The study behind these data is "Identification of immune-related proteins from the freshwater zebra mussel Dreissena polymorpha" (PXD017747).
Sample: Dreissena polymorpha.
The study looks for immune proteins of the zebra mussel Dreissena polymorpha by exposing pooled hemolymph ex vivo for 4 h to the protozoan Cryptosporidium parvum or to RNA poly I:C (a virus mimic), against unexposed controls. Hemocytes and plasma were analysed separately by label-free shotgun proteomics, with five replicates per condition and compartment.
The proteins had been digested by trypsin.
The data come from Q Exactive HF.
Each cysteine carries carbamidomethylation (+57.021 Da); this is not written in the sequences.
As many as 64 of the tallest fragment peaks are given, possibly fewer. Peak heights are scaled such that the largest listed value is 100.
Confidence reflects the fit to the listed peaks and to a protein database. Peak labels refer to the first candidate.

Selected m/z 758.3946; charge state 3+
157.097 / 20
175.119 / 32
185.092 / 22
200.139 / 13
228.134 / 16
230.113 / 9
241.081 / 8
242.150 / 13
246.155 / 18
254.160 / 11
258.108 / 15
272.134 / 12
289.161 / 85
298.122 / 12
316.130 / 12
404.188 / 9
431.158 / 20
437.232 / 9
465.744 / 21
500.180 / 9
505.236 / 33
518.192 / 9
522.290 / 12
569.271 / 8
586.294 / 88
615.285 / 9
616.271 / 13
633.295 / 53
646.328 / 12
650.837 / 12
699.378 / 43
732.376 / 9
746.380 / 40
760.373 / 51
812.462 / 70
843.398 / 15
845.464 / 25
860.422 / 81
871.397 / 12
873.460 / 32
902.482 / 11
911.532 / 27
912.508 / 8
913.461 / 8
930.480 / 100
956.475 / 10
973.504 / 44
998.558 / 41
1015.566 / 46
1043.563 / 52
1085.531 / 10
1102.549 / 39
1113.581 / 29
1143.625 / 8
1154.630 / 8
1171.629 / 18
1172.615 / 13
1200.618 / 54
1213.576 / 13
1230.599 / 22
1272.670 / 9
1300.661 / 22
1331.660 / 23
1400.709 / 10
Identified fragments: y1 +R (175.12); y2 +N (289.16); y3 +D (404.19); y4 +T (505.24); y5 +Q (633.30); y6 +I (746.38); y7 +N (860.42); y8 +L (973.50); y9 +E (1102.55); y10 +Q (1230.60); y12 +GL (1400.71); b2 +RP (254.16); b5 +YTQ (646.33); b6 +N (760.37); b7 +L (873.46); b7(2+) (437.23); b8 +G (930.48); b8(2+) (465.74); b9 +L (1043.56); b9(2+) (522.29); b10 +Q (1171.63); b11 +E (1300.66); b11(2+) (650.84); y2-17 (272.13); y5-18 (615.29); y5-17 (616.27); y7-17 (843.40); y8-17 (956.48); y9-17 (1085.53); y10-17 (1213.58); b8-17 (913.46); a6 (732.38); a7 (845.46); a8 (902.48); a9 (1015.57); a10 (1143.63); a11 (1272.67); int. NL-28 (200.14); int. NL (228.13); int. TQ (230.11); int. LQ (242.15); int. QE (258.11)
Leading candidate: RPYTQNLGLQELNIQTDNR (almost certain, 99%)
Calculated mass: 2272.1560 Da
Precursor neutral mass: 2272.162 Da